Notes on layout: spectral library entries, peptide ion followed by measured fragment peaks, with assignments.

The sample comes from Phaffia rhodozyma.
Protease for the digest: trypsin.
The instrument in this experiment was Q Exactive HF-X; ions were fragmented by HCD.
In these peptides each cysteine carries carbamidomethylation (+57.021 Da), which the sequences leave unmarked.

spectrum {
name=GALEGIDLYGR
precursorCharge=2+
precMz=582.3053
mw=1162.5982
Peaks
(110.0715,2123)
(120.0809,1377)
(129.0660,893) <b2>
(129.1023,1414)
(133.0608,509)
(136.0756,963) <Imm-Y>
(141.1021,445)
(143.1178,406)
(147.1127,643)
(157.1335,1069) <internal AL-CO>
(158.0923,435) <y1-NH3>
(159.0916,370)
(173.1284,1276)
(175.1190,1437) <y1>
(184.0734,2866)
(185.1284,655) <internal AL>
(187.0713,377) <internal EG>
(187.1442,418)
(190.0821,518)
(197.1282,1316)
(201.1232,660)
(214.1547,459) <a3>
(215.1388,1833) <internal LE-CO>
(225.7360,426)
(232.1403,1322) <y2>
(237.1232,606)
(239.1138,406)
(242.1497,3386) <b3>
(243.1337,2411) <internal LE>
(258.1082,542)
(273.1349,463)
(294.8960,379)
(295.0308,385)
(300.1547,992) <internal LEG>
(301.1292,680)
(341.9122,374)
(342.0791,356)
(343.1971,393) <a4>
(371.1928,359) <b4>
(378.1761,471) <y3-NH3>
(395.2038,1910) <y3>
(397.1707,522)
(441.1969,534)
(477.7950,477)
(477.9323,399)
(508.2875,3289) <y4>
(539.3066,432)
(577.5598,356)
(623.3140,4351) <y5>
(712.4317,376)
(712.6781,424)
(714.5239,437)
(714.7870,367)
(736.3989,1300) <y6>
(793.4199,10000) <y7>
(849.5140,373)
(862.4384,797)
(903.6910,376)
(904.4559,1160) <y8-H2O>
(922.4628,5474) <y8>
(1025.5001,646)
(1035.5491,423) <y9>
(1178.1946,468)
(1178.7278,422)
}
Match probability: 99%

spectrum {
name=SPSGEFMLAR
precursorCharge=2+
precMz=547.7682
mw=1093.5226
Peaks
(110.0714,803)
(115.0867,2450)
(120.0808,5093) <Imm-F>
(129.1022,1669)
(136.0755,1678)
(145.0607,584)
(147.1126,1208)
(157.0971,6289) <a2>
(159.0913,1166)
(171.1129,1530)
(172.1079,2698)
(175.1189,2622) <y1>
(185.0918,5156) <b2>
(187.0713,592)
(189.0865,682)
(190.1185,1506)
(191.1177,731)
(199.1078,1113)
(199.1802,2366)
(207.1126,5532)
(215.1390,1661)
(216.8490,1038)
(219.1124,617)
(227.1747,626)
(231.1122,623)
(232.1401,1146)
(233.1644,912)
(235.1070,1050)
(237.1231,830)
(243.1333,1646)
(246.1554,859) <y2>
(249.1227,780)
(254.1126,992) <b3-H2O>
(269.1241,2003)
(272.1232,771) <b3>
(287.1346,2886)
(303.1771,4116)
(305.1450,3557)
(358.1600,806)
(359.2390,994) <y3>
(388.1612,1366)
(415.1803,1065)
(430.2061,3066)
(446.7201,606) <y8-H2O(2+)>
(490.2793,1520) <y4>
(504.2525,3391) <y9(2+)>
(511.2511,1129)
(529.2610,3401)
(538.7674,969) <prec-H2O(2+)>
(557.2338,842)
(576.3073,751)
(607.3561,1256)
(637.3481,4131) <y5>
(661.3041,3076)
(666.7275,768)
(667.2291,898)
(706.4242,1277)
(762.3520,3083)
(766.3904,1549) <y6>
(772.3364,831)
(823.4121,4470) <y7>
(859.4044,3235)
(892.4288,820) <y8-H2O>
(910.4442,10000) <y8>
}
Match probability: 99%

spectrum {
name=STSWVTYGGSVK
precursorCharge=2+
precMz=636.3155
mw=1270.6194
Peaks
(116.0708,1313)
(120.0808,686)
(129.1022,764) <y1-H2O>
(130.0651,670)
(130.0863,344) <y1-NH3>
(132.0807,468)
(136.0756,303) <Imm-Y>
(143.0814,1504)
(147.1127,854) <y1>
(159.0916,4595) <Imm-W>
(161.0920,2007) <a2>
(171.0763,2341) <b2-H2O>
(187.0864,702)
(189.0869,1968) <b2>
(199.1804,790)
(200.1395,283)
(211.0864,270)
(213.0869,271)
(226.1183,739)
(227.1748,267)
(228.1129,851)
(230.1132,264)
(232.1402,478)
(240.0976,559)
(246.1235,2347) <internal SW-CO>
(246.1810,492) <y2>
(256.1077,619) <internal SW-H2O>
(258.1082,2715) <b3-H2O>
(258.1597,724) <internal WV-CO>
(261.1561,294)
(274.1182,3486) <internal SW>
(276.1190,505) <b3>
(283.1395,313)
(286.1546,331) <internal WV>
(333.2125,528) <y3>
(373.1867,461) <internal SWV>
(390.2346,767) <y4>
(416.1922,557)
(426.1757,356)
(434.2027,774) <a4>
(444.1872,1324) <b4-H2O>
(447.2563,2571) <y5>
(448.1830,301)
(462.1984,354) <b4>
(490.2489,367) <y9-NH3(2+)>
(529.2399,315)
(533.2717,511) <y10-H2O(2+)>
(537.2714,287)
(543.2560,303) <b5-H2O>
(547.2515,563)
(565.2616,261)
(589.2942,280)
(610.3188,2947) <y6>
(646.3206,262)
(693.3561,426) <y7-H2O>
(711.3665,10000) <y7>
(717.3555,276)
(792.4242,587) <y8-H2O>
(810.4349,8047) <y8>
(816.4576,311)
(929.5414,470)
(996.5142,2332) <y9>
(1065.5315,293) <y10-H2O>
(1083.5466,2791) <y10>
}
Match probability: 99%

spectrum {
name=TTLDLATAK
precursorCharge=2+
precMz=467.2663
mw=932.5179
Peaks
(110.0714,3606)
(112.0757,799)
(120.0809,2025)
(129.1022,6621) <y1-H2O>
(130.0862,4758) <y1-NH3>
(131.0813,1489)
(132.1019,775)
(136.0756,1630)
(147.1127,2537) <y1>
(157.0969,2500)
(157.1334,989)
(159.0762,1798)
(166.0862,2134)
(173.1283,1342)
(175.1076,5547) <a2>
(175.1187,1818)
(183.1493,856)
(184.0730,1554)
(185.0920,10000) <b2-H2O>
(185.1282,1196)
(187.1440,4355)
(193.0972,1581)
(197.1280,1005)
(201.1231,2600) <y2-NH3>
(203.1024,7510) <b2>
(212.1390,874)
(215.1390,1744)
(217.9171,1014)
(221.0919,743)
(221.1279,1393)
(229.1180,812)
(239.1387,863)
(240.1339,1024)
(247.1288,5923)
(251.1501,1232)
(253.1178,840)
(256.1649,1036)
(262.1513,882)
(265.1544,8706)
(281.1785,856)
(284.1600,9072)
(317.6860,1072)
(319.1970,1310) <y3>
(362.0263,1438)
(363.0250,1421)
(364.0228,2074)
(390.2334,1049) <y4>
(405.2128,789)
(434.0840,2284)
(442.7209,760)
(449.2402,959)
(450.2449,1531)
(451.7267,2581)
(471.2912,760)
(503.3171,1248) <y5>
(618.3458,3262) <y6>
(634.3693,742)
(652.3032,2725)
(675.4199,1246)
(719.3887,847)
(731.4279,3635) <y7>
(749.3820,931)
(765.3880,2252)
(902.4454,1022)
}
Match probability: 99%